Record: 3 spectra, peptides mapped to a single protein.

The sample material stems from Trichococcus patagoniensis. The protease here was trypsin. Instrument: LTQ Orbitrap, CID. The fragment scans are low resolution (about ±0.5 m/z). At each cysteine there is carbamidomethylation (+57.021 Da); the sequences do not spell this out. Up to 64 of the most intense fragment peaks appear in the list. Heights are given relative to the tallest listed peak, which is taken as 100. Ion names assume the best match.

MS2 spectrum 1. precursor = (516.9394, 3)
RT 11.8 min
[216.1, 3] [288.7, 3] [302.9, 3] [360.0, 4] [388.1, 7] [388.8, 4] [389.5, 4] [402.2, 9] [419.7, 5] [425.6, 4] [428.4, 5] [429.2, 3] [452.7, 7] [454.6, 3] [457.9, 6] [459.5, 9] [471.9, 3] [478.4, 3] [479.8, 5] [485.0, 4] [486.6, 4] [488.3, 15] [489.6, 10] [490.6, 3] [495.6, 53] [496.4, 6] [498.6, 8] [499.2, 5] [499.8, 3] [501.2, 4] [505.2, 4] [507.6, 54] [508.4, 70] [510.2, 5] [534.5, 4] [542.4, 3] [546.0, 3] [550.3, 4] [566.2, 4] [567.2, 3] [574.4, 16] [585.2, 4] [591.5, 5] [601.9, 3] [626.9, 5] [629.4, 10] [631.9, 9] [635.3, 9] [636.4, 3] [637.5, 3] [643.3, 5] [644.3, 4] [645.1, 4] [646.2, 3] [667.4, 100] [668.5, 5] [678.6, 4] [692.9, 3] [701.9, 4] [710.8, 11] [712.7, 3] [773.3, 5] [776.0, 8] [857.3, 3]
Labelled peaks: 216.1 [b2], 402.2 [b4], 459.5 [y4], 488.3 [y13 3+], 489.6 [b9 2+], 574.4 [y10 2+], 629.4 [y6], 631.9 [y11 2+], 667.4 [y12 2+], 773.3 [b7]
Peptide matches:
1) SKADQDKM(+15.99)GIALQK: 0.99

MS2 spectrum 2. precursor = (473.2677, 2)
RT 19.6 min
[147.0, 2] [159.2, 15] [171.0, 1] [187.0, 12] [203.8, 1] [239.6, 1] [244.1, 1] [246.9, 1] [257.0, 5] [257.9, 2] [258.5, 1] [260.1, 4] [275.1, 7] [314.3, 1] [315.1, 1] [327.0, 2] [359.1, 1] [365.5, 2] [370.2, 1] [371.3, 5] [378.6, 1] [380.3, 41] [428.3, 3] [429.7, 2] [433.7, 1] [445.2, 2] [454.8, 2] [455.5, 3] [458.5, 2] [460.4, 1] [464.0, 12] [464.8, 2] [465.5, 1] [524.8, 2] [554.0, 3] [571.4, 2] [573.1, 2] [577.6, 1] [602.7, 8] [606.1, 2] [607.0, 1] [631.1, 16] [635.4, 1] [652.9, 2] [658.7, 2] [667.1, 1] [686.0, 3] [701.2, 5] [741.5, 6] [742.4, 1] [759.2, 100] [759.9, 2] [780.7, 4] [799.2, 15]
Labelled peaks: 159.2 [a2], 187.0 [b2], 260.1 [y2], 380.3 [y6 2+], 429.7 [y7 2+], 464.0 [precursor-H2O 2+], 631.1 [y5], 686.0 [b6], 759.2 [y6], 799.2 [b7]
Peptide matches:
1) SVQEEIIK: 0.99

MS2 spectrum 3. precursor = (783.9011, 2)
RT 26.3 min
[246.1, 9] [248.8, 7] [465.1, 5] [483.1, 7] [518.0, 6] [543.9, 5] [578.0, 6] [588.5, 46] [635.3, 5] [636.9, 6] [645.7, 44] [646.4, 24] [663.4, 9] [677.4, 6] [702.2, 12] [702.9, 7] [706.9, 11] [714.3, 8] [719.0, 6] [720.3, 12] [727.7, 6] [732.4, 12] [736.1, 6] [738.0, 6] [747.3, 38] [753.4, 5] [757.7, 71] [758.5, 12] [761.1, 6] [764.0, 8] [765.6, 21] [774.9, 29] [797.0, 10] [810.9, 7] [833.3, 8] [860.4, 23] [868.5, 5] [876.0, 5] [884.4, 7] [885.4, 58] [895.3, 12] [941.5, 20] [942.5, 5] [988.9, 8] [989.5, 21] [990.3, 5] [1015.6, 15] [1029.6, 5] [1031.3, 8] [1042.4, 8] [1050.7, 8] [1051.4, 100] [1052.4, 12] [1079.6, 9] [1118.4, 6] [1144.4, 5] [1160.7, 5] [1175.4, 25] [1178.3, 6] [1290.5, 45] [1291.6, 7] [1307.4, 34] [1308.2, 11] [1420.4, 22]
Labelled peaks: 518.0 [y4], 578.0 [b5], 588.5 [y10 2+], 645.7 [y11 2+], 646.4 [y5], 706.9 [b6], 747.3 [y6], 774.9 [precursor-H2O 2+], 860.4 [y7], 989.5 [y8], 990.3 [y8 M+1], 1031.3 [b9-H2O], 1118.4 [y9], 1175.4 [y10], 1178.3 [b10], 1290.5 [y11], 1291.6 [y11 M+1], 1307.4 [b11], 1308.2 [b11 M+1], 1420.4 [b12]
Peptide matches:
1) YLDGEEITKEELK: 0.99

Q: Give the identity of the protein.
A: Elongation factor G (fusA, A0A2T5IP98).

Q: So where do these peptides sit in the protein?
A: YLDGEEITKEELK (230-242), SKADQDKMGIALQK (416-429), SVQEEIIK (681-688).

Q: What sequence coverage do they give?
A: 5%, that is 35 of 696 residues.